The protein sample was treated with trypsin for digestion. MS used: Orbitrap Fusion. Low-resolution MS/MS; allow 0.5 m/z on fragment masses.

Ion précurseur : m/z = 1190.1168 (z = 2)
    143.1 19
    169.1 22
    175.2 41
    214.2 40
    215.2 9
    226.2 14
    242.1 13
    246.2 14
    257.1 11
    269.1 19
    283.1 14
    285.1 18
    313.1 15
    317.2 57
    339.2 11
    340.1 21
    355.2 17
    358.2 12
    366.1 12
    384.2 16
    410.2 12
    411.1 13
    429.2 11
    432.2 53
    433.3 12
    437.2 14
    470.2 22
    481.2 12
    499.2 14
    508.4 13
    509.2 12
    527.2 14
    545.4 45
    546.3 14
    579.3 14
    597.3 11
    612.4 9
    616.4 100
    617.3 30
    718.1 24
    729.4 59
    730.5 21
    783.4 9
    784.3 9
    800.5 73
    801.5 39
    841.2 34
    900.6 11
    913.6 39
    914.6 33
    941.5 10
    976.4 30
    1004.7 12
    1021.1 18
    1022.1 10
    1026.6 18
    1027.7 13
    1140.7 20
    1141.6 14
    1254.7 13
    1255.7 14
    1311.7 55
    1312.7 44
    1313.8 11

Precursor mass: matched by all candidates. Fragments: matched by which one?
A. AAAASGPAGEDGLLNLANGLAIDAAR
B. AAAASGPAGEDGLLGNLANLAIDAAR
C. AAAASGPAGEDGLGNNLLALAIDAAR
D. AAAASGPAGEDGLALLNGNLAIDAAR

C, i.e. AAAASGPAGEDGLGNNLLALAIDAAR. b and y ions matched to peaks: 17 for A, 19 for B, 21 for C and 17 for D.

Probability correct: 99%
Interpreted peaks: [(175.2, "y1"), (246.2, "y2"), (317.2, "y3"), (432.2, "y4"), (545.4, "y5"), (616.4, "y6"), (729.4, "y7"), (800.5, "y8"), (913.6, "y9"), (1026.6, "y10"), (1140.7, "y11"), (1254.7, "y12"), (1311.7, "y13"), (1004.7, "y21^2+"), (143.1, "b2"), (214.2, "b3"), (285.1, "b4"), (429.2, "b6"), (597.3, "b8"), (783.4, "b10"), (411.1, "b6-H2O"), (508.4, "b7-H2O"), (579.3, "b8-H2O"), (257.1, "a4"), (433.3, "y4 iso1"), (546.3, "y5 iso1"), (617.3, "y6 iso1"), (730.5, "y7 iso1"), (801.5, "y8 iso1"), (1027.7, "y10 iso1"), (1141.6, "y11 iso1"), (1312.7, "y13 iso1")]